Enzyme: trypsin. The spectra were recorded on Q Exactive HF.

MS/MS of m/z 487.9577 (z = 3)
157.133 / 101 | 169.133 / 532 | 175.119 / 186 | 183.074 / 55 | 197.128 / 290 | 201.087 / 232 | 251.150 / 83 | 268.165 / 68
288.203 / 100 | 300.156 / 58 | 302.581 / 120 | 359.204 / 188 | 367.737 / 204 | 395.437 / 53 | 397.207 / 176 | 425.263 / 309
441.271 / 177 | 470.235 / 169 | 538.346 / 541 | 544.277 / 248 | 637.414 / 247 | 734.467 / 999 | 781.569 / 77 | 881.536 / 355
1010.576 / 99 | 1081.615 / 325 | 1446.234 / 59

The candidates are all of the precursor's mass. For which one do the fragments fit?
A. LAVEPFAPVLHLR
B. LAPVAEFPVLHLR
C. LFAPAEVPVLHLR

Final answer: B, LAPVAEFPVLHLR. Matched fragment ions of the b and y series: 7 for A, 11 for B and 7 for C.

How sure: 99%
Assigned peaks:
a2	157.133
int(PV-CO)	169.133
y1	175.119
int(PV)	197.128
int(AE)	201.087
int(LH)	251.150
int(APV)	268.165
y2	288.203
int(VAE)	300.156
y6++	367.737
int(PVAE)	397.207
y3	425.263
y7++	441.271
y4	538.346
int(PVAEF)	544.277
y5	637.414
y6	734.467
y7	881.536
y8	1010.576
y9	1081.615